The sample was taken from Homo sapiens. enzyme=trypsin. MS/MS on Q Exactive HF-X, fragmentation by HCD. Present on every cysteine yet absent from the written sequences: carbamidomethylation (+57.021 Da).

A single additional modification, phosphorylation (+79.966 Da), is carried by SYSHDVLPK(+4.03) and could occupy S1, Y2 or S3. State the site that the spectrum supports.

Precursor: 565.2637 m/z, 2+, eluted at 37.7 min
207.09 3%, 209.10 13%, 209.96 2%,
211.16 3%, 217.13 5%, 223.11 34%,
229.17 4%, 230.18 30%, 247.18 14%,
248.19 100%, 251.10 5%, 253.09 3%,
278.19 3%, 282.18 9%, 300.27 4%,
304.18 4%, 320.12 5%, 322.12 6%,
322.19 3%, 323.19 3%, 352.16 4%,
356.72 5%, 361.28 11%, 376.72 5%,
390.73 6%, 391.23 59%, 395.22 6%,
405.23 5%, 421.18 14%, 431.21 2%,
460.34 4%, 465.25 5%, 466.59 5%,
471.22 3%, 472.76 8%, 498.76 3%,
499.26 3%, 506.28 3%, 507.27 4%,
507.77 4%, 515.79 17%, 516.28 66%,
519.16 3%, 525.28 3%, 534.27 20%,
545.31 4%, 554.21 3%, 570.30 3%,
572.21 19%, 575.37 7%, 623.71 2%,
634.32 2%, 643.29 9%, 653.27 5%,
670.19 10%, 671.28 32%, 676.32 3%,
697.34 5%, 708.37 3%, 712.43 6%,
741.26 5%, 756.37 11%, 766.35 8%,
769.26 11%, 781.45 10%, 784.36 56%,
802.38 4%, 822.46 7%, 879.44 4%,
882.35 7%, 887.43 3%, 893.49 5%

The modification is on S3: SYS(+79.97)HDVLPK(+4.03). Ion(s) b2 at 251.10 and y7 at 879.44: match for S3, no match for Y2. The observation of b2 at 251.10 and y7 at 879.44 is consistent with S3 and inconsistent with S1.

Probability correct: 0.99
Matched peaks:
| m/z | ion |
|---|---|
| 248.19 | y2 |
| 516.28 | prec-98(2+) |
| 391.23 | y7-98(2+) |
| 784.36 | b7-98 |
| 223.11 | a2 |
| 671.28 | b6-98 |
| 230.18 | y2-18 |
| 572.21 | b5-98 |
| 361.28 | y3 |
| 769.26 | b6 |
| 670.19 | b5 |
| 781.45 | y7-98 |
| 472.76 | y8-98(2+) |
| 882.35 | b7 |
| 575.37 | y5 |
| 712.43 | y6 |
| 741.26 | a6 |
| 320.12 | b3-98 |
| 251.10 | b2 |
| 356.72 | y6(2+) |
| 879.44 | y7 |
| 460.34 | y4 |
| 352.16 | internal HDV |
| 519.16 | internal S(+79.97)HDV |
| 253.09 | internal HD |
| 431.21 | y7-18(2+) |